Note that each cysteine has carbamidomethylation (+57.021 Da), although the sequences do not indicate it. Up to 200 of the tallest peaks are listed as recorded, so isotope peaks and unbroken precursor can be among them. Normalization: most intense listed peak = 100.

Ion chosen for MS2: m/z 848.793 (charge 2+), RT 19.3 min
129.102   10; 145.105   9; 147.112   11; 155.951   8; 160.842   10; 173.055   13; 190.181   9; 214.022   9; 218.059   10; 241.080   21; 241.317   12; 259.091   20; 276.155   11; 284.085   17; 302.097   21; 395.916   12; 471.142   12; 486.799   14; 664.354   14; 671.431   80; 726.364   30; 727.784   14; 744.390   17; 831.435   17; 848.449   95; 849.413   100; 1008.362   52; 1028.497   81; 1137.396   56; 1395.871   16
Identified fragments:
- 147.112: y1
- 276.155: y2
- 1008.362: y8
- 1137.396: y9
- 173.055: b2
- 302.097: b3
- 129.102: y1-H2O
- 284.085: b3-H2O
Candidate sequences: {"DGEEEEDEEDEDEK": "90%"}
Modified residues: none | Calculated monoisotopic mass: 1695.5755 Da | Share of listed intensity explained: 24% | Bond coverage: 6 of 13 | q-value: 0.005 | Observed mass: 1695.571 Da | Stretches of unproven order: D1-G2, D7-D12

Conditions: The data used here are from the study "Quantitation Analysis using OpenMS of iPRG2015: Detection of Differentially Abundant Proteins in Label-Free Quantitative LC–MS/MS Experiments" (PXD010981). Material from Saccharomyces cerevisiae was analysed. Yeast tryptic digest (200 ng) spiked with six protein digests; reduced, iodoacetamide-alkylated, trypsin digested; 110 min C18 nanoLC gradient on Easy-nLC 1000; Q Exactive DDA top-10 HCD, profile mode. Conditions of this sample: strain: S288c (ATCC 204508); material: tryptic digest of whole cells with spiked-in protein digests; spike-in mixture: sample 1. Enzyme used for proteolysis: trypsin. The fragmentation method was HCD, and the measurements were made on Q Exactive.